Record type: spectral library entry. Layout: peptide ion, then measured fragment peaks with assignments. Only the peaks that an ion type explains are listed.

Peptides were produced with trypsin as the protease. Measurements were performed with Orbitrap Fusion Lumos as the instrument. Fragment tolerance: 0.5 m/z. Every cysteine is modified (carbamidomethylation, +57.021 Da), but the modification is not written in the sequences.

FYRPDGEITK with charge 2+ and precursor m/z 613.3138
129.15; 0.45 y1-H2O | 136.17; 0.07 immonium Y | 147.07; 0.50 y1 | 230.22; 0.14 y2-H2O | 248.18; 0.54 y2 | 283.18; 0.16 a2 | 311.20; 0.08 b2 | 361.27; 0.11 y3 |
433.36; 0.09 b7(2+) | 467.34; 0.17 b3 | 547.41; 0.15 y5 | 604.63; 0.21 prec-H2O(2+) | 679.42; 0.35 b5 | 759.54; 0.08 y7 | 837.49; 0.14 a7 | 865.43; 1.00 b7 |
866.44; 0.12 b7 M+1 | 950.53; 0.27 a8 | 978.56; 0.46 b8 | 1051.55; 0.14 a9 | 1079.60; 0.18 b9
Chance of being right: 0.99

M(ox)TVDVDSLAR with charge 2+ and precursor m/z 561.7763
120.18; 0.11 a1 | 157.16; 0.11 y1-H2O | 175.21; 0.14 y1 | 221.24; 0.18 a2 | 249.18; 0.37 b2 | 330.27; 0.12 b3-H2O | 348.28; 0.16 b3 | 446.36; 0.25 y4 |
463.26; 0.09 b4 | 552.92; 0.39 prec-H2O(2+) | 660.41; 0.36 y6 | 775.41; 1.00 y7 | 776.46; 0.07 y7 M+1 | 874.53; 0.60 y8 | 975.54; 0.13 y9
Chance of being right: 0.99